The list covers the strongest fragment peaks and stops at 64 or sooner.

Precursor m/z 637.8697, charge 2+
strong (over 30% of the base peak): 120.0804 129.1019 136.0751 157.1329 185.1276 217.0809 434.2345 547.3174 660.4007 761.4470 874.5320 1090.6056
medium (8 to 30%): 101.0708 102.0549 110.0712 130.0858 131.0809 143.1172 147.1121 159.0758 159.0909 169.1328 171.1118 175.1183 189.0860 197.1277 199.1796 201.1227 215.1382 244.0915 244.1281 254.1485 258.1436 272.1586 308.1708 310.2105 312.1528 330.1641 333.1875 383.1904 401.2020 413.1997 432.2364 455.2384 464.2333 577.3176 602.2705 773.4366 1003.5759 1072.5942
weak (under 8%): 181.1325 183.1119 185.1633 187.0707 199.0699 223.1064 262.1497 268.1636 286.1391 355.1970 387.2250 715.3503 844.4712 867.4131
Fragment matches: y1 +R 175.1183 | y2 +S 262.1497 | y3 +A 333.1875 | y4 +T 434.2345 | y5 +L 547.3174 | y6 +I 660.4007 | y7 +T 761.4470 | y8 +L 874.5320 | y9 +E 1003.5759 | y10 +S 1090.6056 | b2 +AL 185.1276 | b3 +S 272.1586 | b4 +E 401.2020 | y10-H2O 1072.5942 | b3-H2O 254.1485 | b4-H2O 383.1904 | a2 157.1329 | internal-AS-CO 131.0809 | internal-AS 159.0758 | internal-LS-H2O 183.1119 | internal-SE-CO 189.0860 | internal-LT-H2O 197.1277 | internal-SE-H2O 199.0699 | internal-LS 201.1227 | internal-LT 215.1382 | internal-SE 217.0809 | internal-LSE-H2O 312.1528 | internal-LSE 330.1641 | immonium E 102.0549
Peptide call: ALSELTILTASR
Estimated probability: 99%
Other possibilities: nothing close
PTMs: none
Calculated mass: 1273.7242 Da
Bond coverage: 10 of 11
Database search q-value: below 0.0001
Taxon: Phaeodactylum tricornutum
Stretches of unproven order: A1-L2

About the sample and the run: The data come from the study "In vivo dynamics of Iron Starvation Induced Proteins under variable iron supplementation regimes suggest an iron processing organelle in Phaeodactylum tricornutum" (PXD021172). Sample organism: Phaeodactylum tricornutum. Recorded for this sample: material: cells. Digested with trypsin. MS/MS acquired on Q Exactive Plus.